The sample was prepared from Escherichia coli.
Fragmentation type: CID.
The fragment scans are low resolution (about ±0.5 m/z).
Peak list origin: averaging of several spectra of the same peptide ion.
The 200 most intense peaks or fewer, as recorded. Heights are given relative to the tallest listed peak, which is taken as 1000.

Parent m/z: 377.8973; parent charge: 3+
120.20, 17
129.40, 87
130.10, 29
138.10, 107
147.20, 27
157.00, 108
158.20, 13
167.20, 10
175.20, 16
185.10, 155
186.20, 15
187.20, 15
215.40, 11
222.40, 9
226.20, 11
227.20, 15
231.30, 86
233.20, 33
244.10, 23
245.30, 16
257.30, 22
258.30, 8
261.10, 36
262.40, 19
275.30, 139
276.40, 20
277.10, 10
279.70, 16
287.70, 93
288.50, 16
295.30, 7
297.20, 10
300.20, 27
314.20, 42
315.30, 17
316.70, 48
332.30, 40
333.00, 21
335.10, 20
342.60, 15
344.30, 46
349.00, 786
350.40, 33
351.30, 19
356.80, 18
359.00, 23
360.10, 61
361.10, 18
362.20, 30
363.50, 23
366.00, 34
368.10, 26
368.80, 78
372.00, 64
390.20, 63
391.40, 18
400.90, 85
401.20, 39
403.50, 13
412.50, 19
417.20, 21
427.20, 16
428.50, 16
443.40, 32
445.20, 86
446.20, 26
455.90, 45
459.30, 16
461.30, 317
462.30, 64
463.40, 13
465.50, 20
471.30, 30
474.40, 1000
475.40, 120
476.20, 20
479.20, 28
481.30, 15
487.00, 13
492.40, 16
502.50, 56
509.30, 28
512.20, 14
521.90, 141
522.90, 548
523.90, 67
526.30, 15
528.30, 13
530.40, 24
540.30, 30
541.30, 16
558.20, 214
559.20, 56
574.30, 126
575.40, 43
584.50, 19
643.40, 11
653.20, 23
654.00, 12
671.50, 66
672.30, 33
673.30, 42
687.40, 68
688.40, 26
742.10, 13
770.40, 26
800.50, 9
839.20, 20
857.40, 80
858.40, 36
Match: SPFILLADKK, probability 99%
Mods: none
Calculated monoisotopic mass: 1130.6699 Da
Intensity explained: 67%
Bonds covered: 9 of 9
From protein: Chaperonin GroEL (groEL, P0A6F5)
Protein's organism: Escherichia coli
What each peak is: y1-NH3+ at 130.10, y2++ at 138.10, y1+ at 147.20, a2+ at 157.00, b2+ at 185.10, y4++ at 231.30, y2+ at 275.30, y5++ at 287.70, y6++ at 344.30, y9+++ at 349.00, y3+ at 390.20, y3+ isotope at 391.40, y7++ at 400.90, b4+ at 445.20, b4+ isotope at 446.20, y4+ at 461.30, y4+ isotope at 462.30, y8++ at 474.40, y9++ at 522.90, b5-H2O+ at 540.30, b5+ at 558.20, b5+ isotope at 559.20, y5+ at 574.30, y5+ isotope at 575.40, b6+ at 671.50, y6+ at 687.40, y6+ isotope at 688.40, b8+ at 857.40, b8+ isotope at 858.40